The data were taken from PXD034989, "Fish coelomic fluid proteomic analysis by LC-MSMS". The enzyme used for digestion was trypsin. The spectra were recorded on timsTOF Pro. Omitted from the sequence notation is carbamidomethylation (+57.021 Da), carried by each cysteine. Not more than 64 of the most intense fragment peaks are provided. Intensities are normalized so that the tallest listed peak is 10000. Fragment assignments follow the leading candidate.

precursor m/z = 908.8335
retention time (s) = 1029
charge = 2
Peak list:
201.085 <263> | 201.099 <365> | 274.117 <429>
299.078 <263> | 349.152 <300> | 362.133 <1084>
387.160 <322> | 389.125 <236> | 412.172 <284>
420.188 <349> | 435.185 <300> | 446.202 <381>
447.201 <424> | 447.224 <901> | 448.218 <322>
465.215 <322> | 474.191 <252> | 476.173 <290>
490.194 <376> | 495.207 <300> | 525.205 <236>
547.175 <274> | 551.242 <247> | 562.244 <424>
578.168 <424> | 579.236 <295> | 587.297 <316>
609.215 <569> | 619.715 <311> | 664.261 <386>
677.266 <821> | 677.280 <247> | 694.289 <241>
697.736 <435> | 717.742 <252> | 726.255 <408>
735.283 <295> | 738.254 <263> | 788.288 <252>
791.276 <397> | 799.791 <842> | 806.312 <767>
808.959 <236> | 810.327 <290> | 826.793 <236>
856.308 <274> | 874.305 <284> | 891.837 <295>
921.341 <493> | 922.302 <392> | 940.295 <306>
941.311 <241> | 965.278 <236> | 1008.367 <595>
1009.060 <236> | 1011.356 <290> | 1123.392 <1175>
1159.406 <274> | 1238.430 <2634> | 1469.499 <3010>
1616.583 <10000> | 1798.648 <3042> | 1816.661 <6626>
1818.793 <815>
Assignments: 1616.583 -> y15 | 1816.661 -> parent | 1469.499 -> y14 | 1238.430 -> y11 | 1123.392 -> y10 | 447.224 -> y4 | 799.791 -> y15-H2O^2 | 806.312 -> y7 | 1008.367 -> y9 | 921.341 -> y8 | 697.736 -> y13-H2O^2 | 562.244 -> y5 | 726.255 -> y14-H2O^2 | 791.276 -> b8-H2O | 387.160 -> b4-H2O | 619.715 -> y11^2 | 579.236 -> b6 | 1011.356 -> b10 | 201.085 -> b2 | 474.191 -> b5-H2O | 551.242 -> a6 | 677.280 -> y6
Suggested sequence: AEFGSSDDSDEDDDANK
Estimated confidence: 99%
Monoisotopic mass: 1815.6555 Da | Precursor error: -1.7 ppm | Share of listed intensity explained: 64% | Cleavages seen: 10 of 16 | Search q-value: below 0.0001 | Neutral mass: 1815.652 Da